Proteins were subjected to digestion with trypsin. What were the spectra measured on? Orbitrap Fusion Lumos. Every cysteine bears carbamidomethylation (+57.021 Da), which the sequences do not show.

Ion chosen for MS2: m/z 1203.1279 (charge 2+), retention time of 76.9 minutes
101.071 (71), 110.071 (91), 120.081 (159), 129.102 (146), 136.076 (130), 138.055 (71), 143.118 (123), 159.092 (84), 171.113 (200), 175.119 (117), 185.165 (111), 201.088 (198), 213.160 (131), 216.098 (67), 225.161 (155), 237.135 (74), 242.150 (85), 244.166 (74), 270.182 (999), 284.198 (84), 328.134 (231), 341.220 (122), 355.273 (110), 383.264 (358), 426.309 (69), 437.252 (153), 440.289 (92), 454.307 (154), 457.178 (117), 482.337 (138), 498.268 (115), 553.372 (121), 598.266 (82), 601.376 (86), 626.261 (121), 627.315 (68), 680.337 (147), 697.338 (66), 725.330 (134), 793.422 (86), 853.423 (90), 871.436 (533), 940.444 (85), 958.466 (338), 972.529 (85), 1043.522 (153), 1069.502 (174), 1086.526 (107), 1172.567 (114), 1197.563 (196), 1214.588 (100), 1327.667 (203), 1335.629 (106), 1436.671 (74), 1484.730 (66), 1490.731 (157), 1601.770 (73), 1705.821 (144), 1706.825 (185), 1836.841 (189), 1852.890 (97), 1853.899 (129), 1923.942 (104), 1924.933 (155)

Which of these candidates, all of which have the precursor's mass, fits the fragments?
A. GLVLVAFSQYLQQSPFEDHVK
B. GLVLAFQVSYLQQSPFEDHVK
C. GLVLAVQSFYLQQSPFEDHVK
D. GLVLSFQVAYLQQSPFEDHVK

Answer: A, GLVLVAFSQYLQQSPFEDHVK. Matched b and y ion counts: 17 for A, 13 for B, 14 for C and 11 for D.

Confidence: 99%
Assignments:
- b3, 270.18
- y7, 871.44
- b4, 383.26
- y8, 958.47
- y11, 1327.67
- b2, 171.11
- y10-NH3, 1197.56
- y14 M+1, 1706.83
- y9-NH3, 1069.50
- F immonium, 120.08
- y12, 1490.73
- y16 M+1, 1924.93
- y1-H2O, 129.10
- y14, 1705.82
- b5, 482.34
- int PFEDHV, 725.33
- int LV, 213.16
- Y immonium, 136.08
- y15 M+1, 1853.90
- a2, 143.12
- b6, 553.37
- int PFEDH, 626.26
- y4, 498.27
- int LV-CO, 185.17
- a4, 355.27
- y9, 1086.53
- y16, 1923.94
- y10, 1214.59
- y15, 1852.89
- H immonium, 110.07
- y14 2+, 853.42
- int LQ, 242.15
- y8-H2O, 940.44
- int LVA, 284.20
- int HV, 237.14
- y13-NH3, 1601.77
- Q immonium, 101.07
- y5, 627.32
- int SQ, 216.10